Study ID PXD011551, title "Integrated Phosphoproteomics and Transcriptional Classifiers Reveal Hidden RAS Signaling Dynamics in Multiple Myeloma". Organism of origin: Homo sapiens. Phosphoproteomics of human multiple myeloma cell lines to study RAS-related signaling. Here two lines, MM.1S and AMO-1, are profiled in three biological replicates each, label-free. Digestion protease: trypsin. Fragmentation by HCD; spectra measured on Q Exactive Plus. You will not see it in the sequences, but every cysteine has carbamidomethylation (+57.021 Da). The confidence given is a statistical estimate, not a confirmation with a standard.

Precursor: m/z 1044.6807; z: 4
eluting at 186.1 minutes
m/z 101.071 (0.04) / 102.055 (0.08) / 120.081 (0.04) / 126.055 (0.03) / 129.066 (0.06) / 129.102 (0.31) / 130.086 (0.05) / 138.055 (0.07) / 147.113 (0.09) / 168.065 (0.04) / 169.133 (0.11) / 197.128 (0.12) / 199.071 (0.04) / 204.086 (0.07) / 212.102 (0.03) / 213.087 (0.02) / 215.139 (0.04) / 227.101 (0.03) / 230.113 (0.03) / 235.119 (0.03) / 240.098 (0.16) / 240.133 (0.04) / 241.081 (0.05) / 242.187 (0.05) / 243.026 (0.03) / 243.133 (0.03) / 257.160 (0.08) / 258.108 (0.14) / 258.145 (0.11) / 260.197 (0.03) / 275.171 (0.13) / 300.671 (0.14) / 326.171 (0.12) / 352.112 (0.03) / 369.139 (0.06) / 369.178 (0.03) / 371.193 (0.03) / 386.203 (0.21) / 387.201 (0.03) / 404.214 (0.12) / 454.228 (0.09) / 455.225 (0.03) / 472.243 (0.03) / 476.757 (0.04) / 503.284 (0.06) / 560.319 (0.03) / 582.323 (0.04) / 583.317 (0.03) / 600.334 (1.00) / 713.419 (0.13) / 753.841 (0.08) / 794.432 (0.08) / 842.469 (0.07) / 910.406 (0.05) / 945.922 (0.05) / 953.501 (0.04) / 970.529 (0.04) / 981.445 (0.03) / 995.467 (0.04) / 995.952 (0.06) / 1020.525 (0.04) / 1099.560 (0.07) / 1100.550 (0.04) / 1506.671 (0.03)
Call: LKNGFPHPEPDCNPSEAAS(ph)EES(ph)NS(ph)EIEQEIPVEQK (confidence 0.85)
Modified residues: phosphorylation on S19, phosphorylation on S22 and phosphorylation on S24; Calculated monoisotopic mass: 4174.6793 Da; Backbone bonds with an ion: 17 of 34; Protein: Nucleolar RNA helicase 2 (DDX21, Q9NR30); Species: Homo sapiens; Precursor neutral mass: 4174.694 Da
Labelled peaks: 147.113: y1 +K, 275.171: y2 +Q, 404.214: y3 +E, 503.284: y4 +V, 600.334: y5 +P, 300.671: y5++, 713.419: y6 +I, 842.469: y7 +E, 970.529: y8 +Q, 1099.560: y9 +E, 242.187: b2 +LK, 560.319: b5 +NGF, 794.432: b7 +PH, 1020.525: b9 +PE, 1506.671: b13, 753.841: b13++, 910.406: b16++ +PSE, 945.922: b17++ +A, 981.445: b18++ +A, 129.102: y1-H2O, 130.086: y1-NH3, 257.160: y2-H2O, 258.145: y2-NH3, 386.203: y3-H2O, 582.323: y5-H2O, 953.501: y8-NH3, 476.757: y8-H2O++, 1100.550: b10-NH3, 169.133: int(PV-CO), 197.128: int(PV), 212.102: int(NP), 213.087: int(PD), 215.139: int(EI-CO), 227.101: int(PE), 230.113: int(EQ-CO), 235.119: int(PH), 240.098: int(EQ-H2O), 243.133: int(EI), 258.108: int(EQ), 326.171: int(PVE), 371.193: int(IEQ), 454.228: int(PVEQ), 101.071: Q immonium, 102.055: E immonium, 120.081: F immonium